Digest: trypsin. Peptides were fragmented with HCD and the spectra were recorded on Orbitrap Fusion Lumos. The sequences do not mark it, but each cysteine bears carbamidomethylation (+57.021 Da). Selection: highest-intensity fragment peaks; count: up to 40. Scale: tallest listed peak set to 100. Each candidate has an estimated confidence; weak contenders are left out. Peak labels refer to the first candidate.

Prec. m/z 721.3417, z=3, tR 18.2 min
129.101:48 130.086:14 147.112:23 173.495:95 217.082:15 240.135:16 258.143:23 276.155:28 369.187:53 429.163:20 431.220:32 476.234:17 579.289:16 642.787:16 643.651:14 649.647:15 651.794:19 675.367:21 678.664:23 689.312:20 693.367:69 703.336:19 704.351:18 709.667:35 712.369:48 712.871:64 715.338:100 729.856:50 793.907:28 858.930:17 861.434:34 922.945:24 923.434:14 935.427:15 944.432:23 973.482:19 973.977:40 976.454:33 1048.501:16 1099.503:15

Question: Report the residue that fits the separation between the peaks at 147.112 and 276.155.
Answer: The gap comes to 129.043. The residue that fits is glutamate (E), residue mass 129.043.

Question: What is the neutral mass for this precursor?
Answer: Evaluating 3 × (m/z − 1.00728) gives 2161.003 Da.

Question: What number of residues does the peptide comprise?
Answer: 20 amino acid residues.

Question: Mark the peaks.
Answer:
| m/z | ion |
|---|---|
| 147.112 | y1 +K |
| 276.155 | y2 +E |
| 476.234 | y4 +AE |
| 675.367 | y6 +AK |
| 861.434 | y8 +GE |
| 431.220 | y8++ |
| 976.454 | y9 +D |
| 729.856 | y14++ |
| 793.907 | y15++ +K |
| 922.945 | y17++ +EE |
| 973.482 | y18++ +T |
| 217.082 | b2 +ES |
| 129.101 | y1-H2O |
| 130.086 | y1-NH3 |
| 258.143 | y2-H2O |
| 429.163 | b4-H2O |
| 642.787 | b12-NH3++ |
| 935.427 | b18-NH3++ |
| 715.338 | precursor-H2O+++ |
| 973.977 | y18++ isotope |

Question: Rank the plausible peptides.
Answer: ESTEEKPKDAADGEAKAEEK (very high, 99%)

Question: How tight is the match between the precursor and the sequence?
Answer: Theoretical m/z = 721.3414, thus error = +0.5 ppm.

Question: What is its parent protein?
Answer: Brain acid soluble protein 1 (Basp1, Q91XV3), residues 53 to 72.